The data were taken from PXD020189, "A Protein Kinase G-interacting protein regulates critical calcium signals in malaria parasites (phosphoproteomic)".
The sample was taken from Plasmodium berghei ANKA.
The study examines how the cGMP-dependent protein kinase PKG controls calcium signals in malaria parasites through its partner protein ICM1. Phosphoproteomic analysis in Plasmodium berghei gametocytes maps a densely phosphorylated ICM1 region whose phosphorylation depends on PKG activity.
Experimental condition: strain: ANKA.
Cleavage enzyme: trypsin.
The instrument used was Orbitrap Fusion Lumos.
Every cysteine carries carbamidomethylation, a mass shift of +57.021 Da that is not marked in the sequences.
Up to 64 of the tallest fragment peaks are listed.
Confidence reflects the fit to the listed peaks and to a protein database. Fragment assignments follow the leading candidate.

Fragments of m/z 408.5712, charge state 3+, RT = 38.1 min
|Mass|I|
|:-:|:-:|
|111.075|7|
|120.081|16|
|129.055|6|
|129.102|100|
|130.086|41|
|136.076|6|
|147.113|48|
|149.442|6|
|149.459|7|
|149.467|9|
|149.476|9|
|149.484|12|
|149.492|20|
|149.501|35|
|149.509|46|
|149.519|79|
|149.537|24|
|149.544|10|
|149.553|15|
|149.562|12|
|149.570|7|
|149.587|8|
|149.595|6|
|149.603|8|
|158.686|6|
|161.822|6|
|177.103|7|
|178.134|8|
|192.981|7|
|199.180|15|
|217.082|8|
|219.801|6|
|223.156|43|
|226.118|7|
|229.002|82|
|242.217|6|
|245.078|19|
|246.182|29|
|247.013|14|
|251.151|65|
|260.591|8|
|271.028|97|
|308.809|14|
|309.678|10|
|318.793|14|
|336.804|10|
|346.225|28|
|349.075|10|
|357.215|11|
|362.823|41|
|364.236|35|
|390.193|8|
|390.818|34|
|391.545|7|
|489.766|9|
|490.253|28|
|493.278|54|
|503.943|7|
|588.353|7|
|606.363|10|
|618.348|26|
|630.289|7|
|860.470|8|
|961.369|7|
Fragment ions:
ion	m/z
y1	147.113
y2	246.182
y4	490.253
y5	618.348
y5²⁺	309.678
y7	860.470
b2	251.151
b3	364.236
b4	493.278
b5	606.363
b8²⁺	489.766
y1-H2O	129.102
y1-NH3	130.086
y3-H2O	357.215
b3-H2O	346.225
b5-H2O	588.353
a2	223.156
Leading candidate: HLIEIKDEVK
Est. probability: 99%
Competing matches: -
Modifications: none
Chemical formula: C55H94N14O17
Monoisotopic mass: 1222.6921 Da
Error: -0.3 ppm
Protein's organism: Plasmodium berghei